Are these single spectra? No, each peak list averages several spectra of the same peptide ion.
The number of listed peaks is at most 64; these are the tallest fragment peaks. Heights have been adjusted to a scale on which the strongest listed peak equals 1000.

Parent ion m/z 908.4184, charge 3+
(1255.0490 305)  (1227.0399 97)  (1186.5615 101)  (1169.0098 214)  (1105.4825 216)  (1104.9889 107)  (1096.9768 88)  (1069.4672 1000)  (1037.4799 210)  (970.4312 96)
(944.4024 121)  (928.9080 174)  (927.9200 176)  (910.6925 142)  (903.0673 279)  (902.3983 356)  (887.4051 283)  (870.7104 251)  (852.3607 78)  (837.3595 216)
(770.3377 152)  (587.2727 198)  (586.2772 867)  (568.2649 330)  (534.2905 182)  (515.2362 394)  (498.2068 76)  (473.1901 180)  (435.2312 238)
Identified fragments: y3 (435.2312), b5-17 (498.2068), b5 (515.2362), y4 (534.2905), b6-18 (568.2649), b6 (586.2772), b6 isotope (587.2727), b14^2+ (770.3377), b9-17 (852.3607), y23^3+ (870.7104), b16^2+ (887.4051), prec-18^3+ (902.3983), y15^2+ (927.9200), b17-18^2+ (928.9080), b10 (970.4312), y9 (1037.4799), y18^2+ (1069.4672), y19^2+ (1104.9889), y19^2+ isotope (1105.4825), y20^2+ (1169.0098), y22^2+ (1255.0490)
Interpretation: ITGDQAPGETWHM[Oxidation]VFSTEGEVPYR
Assignment confidence: fair, 80%
Also possible: ITGDQAPGETW[Oxidation]HMVFSTEGEVPYR - speculative, 5%
The fragments leave the site open.

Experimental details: The origin of the sample is Zea mays. Fragmentation by CID.